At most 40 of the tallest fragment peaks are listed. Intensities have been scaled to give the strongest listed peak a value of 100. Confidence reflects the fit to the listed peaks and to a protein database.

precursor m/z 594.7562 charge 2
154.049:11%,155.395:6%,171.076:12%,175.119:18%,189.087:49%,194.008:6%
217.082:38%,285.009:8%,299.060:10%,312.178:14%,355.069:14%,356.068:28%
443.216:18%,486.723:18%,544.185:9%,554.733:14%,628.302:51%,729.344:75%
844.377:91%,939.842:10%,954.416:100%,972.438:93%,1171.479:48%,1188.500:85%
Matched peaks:
175.12  y1
189.09  a2
217.08  b2
312.18  y2
443.22  y3
486.72  y8 2+
544.19  b5-NH3
628.30  y5
729.34  y6
844.38  y7
954.42  y8-H2O
972.44  y8
1188.50  prec
Shortlist:
- SEQDTGQMHR	99%
Modifications: none
Mass error: -0.9 ppm
Explained intensity: 80%
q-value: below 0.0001
Protein: Pyruvate carboxylase, mitochondrial (PC, P11498)
Location: 68-77
Measured neutral mass: 1187.498 Da
Termini: one end was not made by the enzyme

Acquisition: The material is from Homo sapiens. Sample details: strain: HCT116; material: cells; treatment: doxorubicin and biotin; dose: doxorubicin 1 µM; biotin 50 µM; time: 24 h; medium: McCoy's 5A with dialyzed FBS; extract: streptavidin enrichment of biotinylated proteins. Digestion protease: trypsin. Spectra were acquired on Q Exactive. Fragments with a clear isotope pattern were recalculated as singly charged ions.